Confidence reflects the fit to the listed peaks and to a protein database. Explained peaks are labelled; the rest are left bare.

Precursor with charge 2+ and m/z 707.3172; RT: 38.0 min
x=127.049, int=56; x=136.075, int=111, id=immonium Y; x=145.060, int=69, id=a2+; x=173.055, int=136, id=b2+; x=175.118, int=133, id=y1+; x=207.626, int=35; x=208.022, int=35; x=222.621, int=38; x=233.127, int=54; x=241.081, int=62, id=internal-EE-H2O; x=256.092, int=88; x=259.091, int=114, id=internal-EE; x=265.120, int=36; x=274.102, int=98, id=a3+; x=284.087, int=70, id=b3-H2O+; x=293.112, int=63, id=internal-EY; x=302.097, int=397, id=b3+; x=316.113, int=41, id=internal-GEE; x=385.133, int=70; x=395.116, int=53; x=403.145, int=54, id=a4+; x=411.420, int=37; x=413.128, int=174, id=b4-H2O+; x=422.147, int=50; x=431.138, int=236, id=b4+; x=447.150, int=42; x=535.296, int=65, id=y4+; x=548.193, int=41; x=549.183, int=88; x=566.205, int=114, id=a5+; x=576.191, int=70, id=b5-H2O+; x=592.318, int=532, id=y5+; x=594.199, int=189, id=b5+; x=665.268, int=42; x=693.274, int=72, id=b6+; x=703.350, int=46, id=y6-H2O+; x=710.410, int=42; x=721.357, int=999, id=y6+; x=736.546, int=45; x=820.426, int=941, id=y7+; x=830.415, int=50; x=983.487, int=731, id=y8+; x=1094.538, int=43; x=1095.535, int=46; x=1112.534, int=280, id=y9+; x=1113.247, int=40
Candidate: N(deam)GEEYVEGNFVR [0.99]
Formula: C61H88N16O23; Explained intensity: 85%; Backbone bonds with an ion: 8 of 11; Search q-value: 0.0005; Observed mass: 1412.620 Da; Order not fixed by the main ion series: N1-G2, N9-V11

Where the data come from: Organism(s): Caenorhabditis elegans. Recorded for this sample: material: embryos; treatment: heat stress (26 °C); extract: GFP-Trap immunoprecipitation. The peptides come from proteins digested with trypsin. Fragment spectra were generated by HCD and measured on Orbitrap Exploris 480.